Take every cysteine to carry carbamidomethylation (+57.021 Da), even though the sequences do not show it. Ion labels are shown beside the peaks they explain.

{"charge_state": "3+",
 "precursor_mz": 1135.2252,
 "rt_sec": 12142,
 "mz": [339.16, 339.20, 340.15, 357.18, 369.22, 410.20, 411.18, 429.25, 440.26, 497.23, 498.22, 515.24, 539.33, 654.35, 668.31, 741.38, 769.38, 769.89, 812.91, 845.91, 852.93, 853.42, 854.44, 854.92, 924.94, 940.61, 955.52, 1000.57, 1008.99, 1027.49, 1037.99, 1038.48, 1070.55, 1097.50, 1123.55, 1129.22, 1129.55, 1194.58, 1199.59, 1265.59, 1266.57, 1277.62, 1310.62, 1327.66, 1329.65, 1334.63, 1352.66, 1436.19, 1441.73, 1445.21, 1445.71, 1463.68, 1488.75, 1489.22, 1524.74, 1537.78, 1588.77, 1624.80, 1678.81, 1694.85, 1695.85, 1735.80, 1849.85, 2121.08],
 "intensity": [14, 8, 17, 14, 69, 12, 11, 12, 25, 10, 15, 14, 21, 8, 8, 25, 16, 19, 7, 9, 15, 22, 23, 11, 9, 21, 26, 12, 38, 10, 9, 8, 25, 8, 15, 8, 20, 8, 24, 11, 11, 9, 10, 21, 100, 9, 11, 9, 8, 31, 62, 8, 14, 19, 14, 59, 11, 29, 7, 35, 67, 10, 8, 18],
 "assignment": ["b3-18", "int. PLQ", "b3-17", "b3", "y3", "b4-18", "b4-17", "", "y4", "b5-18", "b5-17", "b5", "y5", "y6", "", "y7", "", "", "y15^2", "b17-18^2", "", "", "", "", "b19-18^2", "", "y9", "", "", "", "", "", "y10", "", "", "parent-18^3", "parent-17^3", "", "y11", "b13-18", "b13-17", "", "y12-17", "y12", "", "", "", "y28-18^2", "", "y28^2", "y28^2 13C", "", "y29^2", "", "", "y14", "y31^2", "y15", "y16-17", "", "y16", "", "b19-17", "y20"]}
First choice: QVEASPSTSSAHTPSQIASPLQEDTLSDVAPPR (prob. 0.99)
Formula: C143H231N41O55; Calculated mass: 3402.6539 Da; Precursor mass error: -0.0 ppm; Bonds covered: 17 of 32; Residues whose order the peaks leave open: Q1-V2, P6-T13, P14-I17, P20-L21, T25-L26, P31-R33

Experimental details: Sample source (organism): Homo sapiens. Sample details: strain: K562; treatment: none (nuclear proteome); extract: nuclear extract, FASP digest; method: label-free, SAX fractionation; fraction: SAX pH 11. Note that fragmentation was by HCD.